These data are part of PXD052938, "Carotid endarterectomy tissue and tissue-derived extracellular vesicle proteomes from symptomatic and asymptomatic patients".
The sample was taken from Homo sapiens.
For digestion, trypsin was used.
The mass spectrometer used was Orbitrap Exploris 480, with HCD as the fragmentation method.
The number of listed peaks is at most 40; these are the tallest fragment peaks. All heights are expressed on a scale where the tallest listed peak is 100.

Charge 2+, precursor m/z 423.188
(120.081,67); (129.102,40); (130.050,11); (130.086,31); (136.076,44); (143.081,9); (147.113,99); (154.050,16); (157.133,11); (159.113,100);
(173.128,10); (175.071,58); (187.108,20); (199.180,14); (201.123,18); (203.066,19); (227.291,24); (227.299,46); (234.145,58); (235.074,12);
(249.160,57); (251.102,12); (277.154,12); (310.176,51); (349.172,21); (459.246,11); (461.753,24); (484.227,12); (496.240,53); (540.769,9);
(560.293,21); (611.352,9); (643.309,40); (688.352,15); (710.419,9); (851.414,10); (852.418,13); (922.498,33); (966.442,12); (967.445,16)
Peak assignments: y1 147.113 | y2 234.145 | y3 349.172 | y4 496.240 | y5 643.309 | b2 203.066 | y1-H2O 129.102 | y1-NH3 130.086 | a2 175.071 | imm F 120.081
Sequence: DSFFDSK
Match confidence: almost certain, 99%
PTMs: none; Formula: C38H52N8O14; Monoisotopic mass: 844.3603 Da; Matched intensity: 42%; Cleavages seen: 5 of 6; Measured neutral mass: 844.361 Da
Probably mixed in: SVIDYQTHFR, 3+, precursor 422.55. Ions: b2 187.108 | y3 459.246 | y4 560.293 | y5 688.352 | y6 851.414 | y7 966.442